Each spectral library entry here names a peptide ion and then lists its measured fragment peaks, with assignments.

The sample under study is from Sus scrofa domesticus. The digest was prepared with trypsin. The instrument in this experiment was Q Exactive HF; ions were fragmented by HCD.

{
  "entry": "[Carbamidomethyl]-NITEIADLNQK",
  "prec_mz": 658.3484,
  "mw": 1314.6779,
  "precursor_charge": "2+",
  "MZ": [101.071,127.050,129.102,136.076,143.118,144.077,166.086,172.072,198.124,212.140,215.139,231.098,240.135,257.161,268.130,275.171,285.156,295.129,300.157,344.182,351.166,354.174,355.161,368.193,369.176,372.188,386.205,389.214,480.208,485.270,497.235,502.300,512.237,530.247,617.325,688.363,801.446,930.489,1014.513,1031.539],
  "abundance": [3,23,5,3,4,28,3,22,9,8,3,9,13,100,6,5,19,5,4,5,4,3,4,4,7,8,4,16,3,3,5,14,3,4,9,16,12,7,3,32],
  "ann": ["imm(Q)","","y1-18","","","a1","","b1","","","int. IT","int. TE","","a2","b2-17","y2","b2","","int. IAD","int. ITE","","","","b3-18","b3-17","y3-17","b3","y3","","y4-17","b4-18","y4","","","y5","y6","y7","y8","y9-17","y9"]
}
Certainty: fairly confident, 85%